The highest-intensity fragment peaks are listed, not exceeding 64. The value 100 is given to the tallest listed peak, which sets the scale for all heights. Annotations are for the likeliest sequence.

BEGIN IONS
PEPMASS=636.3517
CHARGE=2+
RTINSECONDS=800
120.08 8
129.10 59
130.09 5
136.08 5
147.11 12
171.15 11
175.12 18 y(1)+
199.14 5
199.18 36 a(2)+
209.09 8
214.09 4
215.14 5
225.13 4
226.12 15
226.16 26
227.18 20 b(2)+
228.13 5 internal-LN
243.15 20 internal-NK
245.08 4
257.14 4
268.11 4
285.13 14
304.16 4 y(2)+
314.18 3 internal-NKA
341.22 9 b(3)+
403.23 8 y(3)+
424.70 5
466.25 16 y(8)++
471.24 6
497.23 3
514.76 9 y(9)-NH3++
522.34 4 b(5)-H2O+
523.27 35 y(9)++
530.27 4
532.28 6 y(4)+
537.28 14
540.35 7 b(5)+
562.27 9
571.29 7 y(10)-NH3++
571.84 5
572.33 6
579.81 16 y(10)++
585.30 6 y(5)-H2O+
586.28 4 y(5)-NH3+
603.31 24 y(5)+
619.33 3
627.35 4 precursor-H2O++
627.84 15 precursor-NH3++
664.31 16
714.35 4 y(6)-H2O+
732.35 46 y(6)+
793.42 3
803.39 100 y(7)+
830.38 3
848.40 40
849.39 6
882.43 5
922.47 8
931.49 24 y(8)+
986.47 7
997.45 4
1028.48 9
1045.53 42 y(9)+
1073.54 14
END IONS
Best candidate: LLNKAEAEVER
Certainty: almost certain
PTMs: none; Monoisotopic mass: 1270.6881 Da; Mass error: +0.6 ppm; Matched intensity: 58%; Backbone bonds with an ion: 10 of 10; Neutral mass: 1270.689 Da

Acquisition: The digesting enzyme was trypsin. Method used for fragmentation: HCD.